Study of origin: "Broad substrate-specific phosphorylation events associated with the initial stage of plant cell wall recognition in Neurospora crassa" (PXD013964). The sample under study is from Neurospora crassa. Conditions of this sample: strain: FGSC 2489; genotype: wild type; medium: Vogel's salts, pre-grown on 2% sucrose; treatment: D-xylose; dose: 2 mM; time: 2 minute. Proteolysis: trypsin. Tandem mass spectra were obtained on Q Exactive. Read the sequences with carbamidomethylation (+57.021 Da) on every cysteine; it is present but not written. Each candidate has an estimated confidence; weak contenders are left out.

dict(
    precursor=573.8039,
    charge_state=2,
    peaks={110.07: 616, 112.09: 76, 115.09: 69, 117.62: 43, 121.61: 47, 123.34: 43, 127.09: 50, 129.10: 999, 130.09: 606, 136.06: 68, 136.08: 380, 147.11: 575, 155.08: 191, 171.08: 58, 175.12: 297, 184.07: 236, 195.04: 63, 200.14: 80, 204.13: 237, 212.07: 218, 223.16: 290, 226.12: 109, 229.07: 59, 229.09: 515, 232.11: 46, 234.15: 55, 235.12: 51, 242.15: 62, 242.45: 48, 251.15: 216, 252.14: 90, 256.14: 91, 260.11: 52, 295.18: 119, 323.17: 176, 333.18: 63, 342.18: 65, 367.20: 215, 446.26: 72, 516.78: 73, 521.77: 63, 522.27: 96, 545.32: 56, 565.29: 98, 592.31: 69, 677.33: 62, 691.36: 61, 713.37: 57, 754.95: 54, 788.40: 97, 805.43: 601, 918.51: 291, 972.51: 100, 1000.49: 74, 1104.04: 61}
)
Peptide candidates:
  NNLGRPQGYK [confident, 99%]
Chemical formula: C49H79N17O15
Mass error: -0.8 ppm
Share of listed intensity explained: 56%
Bond coverage: 6 of 9
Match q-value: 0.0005
Protein: Peptidyl-prolyl cis-trans isomerase H (cyp-3, Q7SG06)
Location: 54-63
Species: Neurospora crassa
Peak annotations: 147.11 = y1 +K, 367.20 = y3 +GY, 592.31 = y5 +PQ, 805.43 = y7 +GR, 918.51 = y8 +L, 516.78 = y9++ +N, 229.09 = b2 +NN, 342.18 = b3 +L, 1000.49 = b9, 129.10 = y1-H2O, 130.09 = y1-NH3, 788.40 = y7-NH3, 212.07 = b2-NH3, 972.51 = a9, 565.29 = precursor-NH3++, 226.12 = internal PQ, 112.09 = Imm-R-NH3, 136.08 = Imm-Y